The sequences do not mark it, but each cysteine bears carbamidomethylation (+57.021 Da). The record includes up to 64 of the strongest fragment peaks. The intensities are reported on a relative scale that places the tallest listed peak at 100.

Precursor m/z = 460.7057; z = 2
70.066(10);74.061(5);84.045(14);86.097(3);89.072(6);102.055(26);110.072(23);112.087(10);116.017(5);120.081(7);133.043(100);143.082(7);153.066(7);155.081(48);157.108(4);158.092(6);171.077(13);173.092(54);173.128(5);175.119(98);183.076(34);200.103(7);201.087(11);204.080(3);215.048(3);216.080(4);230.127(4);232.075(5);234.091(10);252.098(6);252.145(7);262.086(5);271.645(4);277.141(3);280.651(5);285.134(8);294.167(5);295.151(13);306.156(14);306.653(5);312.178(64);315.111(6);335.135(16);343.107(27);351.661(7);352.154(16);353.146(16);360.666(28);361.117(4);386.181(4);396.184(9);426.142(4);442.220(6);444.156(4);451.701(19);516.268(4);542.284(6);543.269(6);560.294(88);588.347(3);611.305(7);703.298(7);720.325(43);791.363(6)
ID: EACTFHR
Probability correct: 98%
Molecular formula: C38H57N13O12S
Matched intensity: 79%
Cleavages seen: 5 of 6
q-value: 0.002
Observed mass: 919.397 Da
Annotated peaks:
y1	175.12
y2	312.18
y4	560.29
y4^2	280.65
y5	720.33
y5^2	360.67
y6	791.36
y6^2	396.18
b2	201.09
b3	361.12
y1-18	157.11
y1-17	158.09
y2-18	294.17
y2-17	295.15
y3-17	442.22
y4-18	542.28
y4-17	543.27
y4-18^2	271.65
y5-17	703.30
y5-18^2	351.66
y5-17^2	352.15
b2-18	183.08
b3-18	343.11
b4-18	444.16
a1	102.06
a2	173.09
parent-18^2	451.70
internal AC-28	204.08
internal AC	232.08
internal CT-28	234.09
internal CT	262.09
internal FH	285.13
internal TFH	386.18
immonium T	74.06
immonium E-18	84.05
immonium H	110.07
immonium R-17	112.09
immonium F	120.08
immonium C(cam)	133.04

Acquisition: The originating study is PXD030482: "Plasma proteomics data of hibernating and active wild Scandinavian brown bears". The sample was taken from Ursus arctos arctos. Plasma proteomics of wild subadult Scandinavian brown bears sampled during hibernation (winter) and in the active state (summer). Paired winter and summer samples from the same bears allow identification of proteins linked to hibernation physiology. Conditions of this sample: material: blood plasma (EDTA); extract: 50K MWCO filter permeate. Cleaved with trypsin. Instrument: Q Exactive HF (fragmentation by HCD).